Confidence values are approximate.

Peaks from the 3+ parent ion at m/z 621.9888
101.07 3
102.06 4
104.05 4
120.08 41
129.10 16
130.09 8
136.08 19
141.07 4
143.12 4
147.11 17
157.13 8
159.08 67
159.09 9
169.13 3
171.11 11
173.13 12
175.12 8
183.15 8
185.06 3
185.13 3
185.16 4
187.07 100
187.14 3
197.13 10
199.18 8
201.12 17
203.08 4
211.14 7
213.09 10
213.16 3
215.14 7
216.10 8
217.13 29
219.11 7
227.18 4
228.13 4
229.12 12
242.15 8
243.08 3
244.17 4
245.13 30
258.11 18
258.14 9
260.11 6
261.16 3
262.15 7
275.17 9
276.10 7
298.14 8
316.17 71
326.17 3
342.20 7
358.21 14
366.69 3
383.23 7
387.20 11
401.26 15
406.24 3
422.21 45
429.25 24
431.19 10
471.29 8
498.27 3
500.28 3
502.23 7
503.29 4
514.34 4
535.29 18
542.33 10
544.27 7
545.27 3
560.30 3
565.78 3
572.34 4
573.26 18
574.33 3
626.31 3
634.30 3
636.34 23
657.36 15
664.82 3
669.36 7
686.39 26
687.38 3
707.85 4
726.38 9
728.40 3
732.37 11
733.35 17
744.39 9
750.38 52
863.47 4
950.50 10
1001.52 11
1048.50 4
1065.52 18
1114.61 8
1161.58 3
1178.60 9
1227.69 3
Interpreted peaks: y1 +K at 147.11, y2 +Q at 275.17, y3 +M(+15.99) at 422.21, y4 +I at 535.29, y5 +T at 636.34, y6 +N at 750.38, y7 +I at 863.47, y8 +S at 950.50, y9 +D at 1065.52, y10 +L at 1178.60, b2 +DA at 187.07, b3 +A at 258.11, b5 +PF at 502.23, b6 +A at 573.26, y1-H2O at 129.10, y1-NH3 at 130.09, y2-NH3 at 258.14, y3-CH4SO at 358.21, y4-CH4SO at 471.29, y5-CH4SO at 572.34, y6-H2O at 732.37, y6-NH3 at 733.35, y6-H2O²⁺ at 366.69, y9-CH4SO at 1001.52, y9-NH3 at 1048.50, y10-CH4SO at 1114.61, y10-NH3 at 1161.58, y11-CH4SO at 1227.69, a2 at 159.08, a6 at 545.27, internal-AI-CO at 157.13, internal-SI-CO at 173.13, internal-AI at 185.13, internal-TI-CO at 187.14, internal-TI-H2O at 197.13, internal-IL-CO at 199.18, internal-SI at 201.12, internal-TI at 215.14, internal-NT at 216.10, internal-PF-CO at 217.13, internal-FA at 219.11, internal-IL at 227.18, internal-IN at 228.13, internal-LD at 229.12, internal-PF at 245.13, internal-M(+15.99)Q at 276.10, internal-APF at 316.17, internal-ILD at 342.20, internal-AAPF at 387.20, internal-PFAI at 429.25, internal-PFAIL at 542.33, internal-PFAILD at 657.36, immonium Q at 101.07, immonium M at 104.05, immonium F at 120.08
Candidate peptides:
1. DAAPFAILDSINTIM(+15.99)QK, 99%
PTMs: oxidation on M15
Molecular formula: C82H134N20O27S
Theoretical neutral mass: 1862.9448 Da
Error: -0.1 ppm
Matched intensity: 76%
Bonds covered: 14 of 16
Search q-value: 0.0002
Order not fixed by the main ion series: D1-A2, P4-F5

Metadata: The peptides come from proteins digested with trypsin.